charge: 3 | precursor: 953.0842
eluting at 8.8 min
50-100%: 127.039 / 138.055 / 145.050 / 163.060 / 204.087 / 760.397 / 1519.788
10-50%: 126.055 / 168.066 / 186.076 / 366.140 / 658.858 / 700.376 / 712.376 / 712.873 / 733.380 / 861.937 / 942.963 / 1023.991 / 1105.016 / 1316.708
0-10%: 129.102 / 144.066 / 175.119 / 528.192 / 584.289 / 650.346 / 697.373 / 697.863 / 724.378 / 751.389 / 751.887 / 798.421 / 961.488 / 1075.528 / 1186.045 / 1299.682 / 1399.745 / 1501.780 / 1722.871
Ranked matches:
* KLN[Glycan:HexNAc2Hex7]YTLSQGHR [probable, 90%]
Error: +0.9 ppm | Order taken from the database: K1-L2, S7-H10
Ion assignments:
138.055 HexNAc fragment oxonium
144.066 HexNAc fragment oxonium
168.066 HexNAc-2H2O oxonium
175.119 y1+
186.076 HexNAc-H2O oxonium
204.087 HexNAc oxonium
366.140 HexHexNAc oxonium
528.192 Hex2HexNAc oxonium
584.289 y5+
658.858 Y0++
697.373 y6+
760.397 Y1++
798.421 y7+
861.937 Y2++
942.963 Y3++
961.488 y8+
1023.991 Y4++
1075.528 y9+
1105.016 Y5++
1316.708 Y0+
1519.788 Y1+
1722.871 Y2+

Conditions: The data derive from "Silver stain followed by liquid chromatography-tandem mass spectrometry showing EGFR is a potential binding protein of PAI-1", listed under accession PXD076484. Sample source (organism): Homo sapiens. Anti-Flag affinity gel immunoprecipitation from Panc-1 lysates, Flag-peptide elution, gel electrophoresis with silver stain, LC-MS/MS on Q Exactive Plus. Experimental condition: strain: Panc-1; material: pancreatic ductal adenocarcinoma cells; treatment: pull-down with bait Flag-PAI-1; extract: anti-Flag immunoprecipitate. For digestion, trypsin was used. Recorded with HCD fragmentation (instrument: Q Exactive Plus).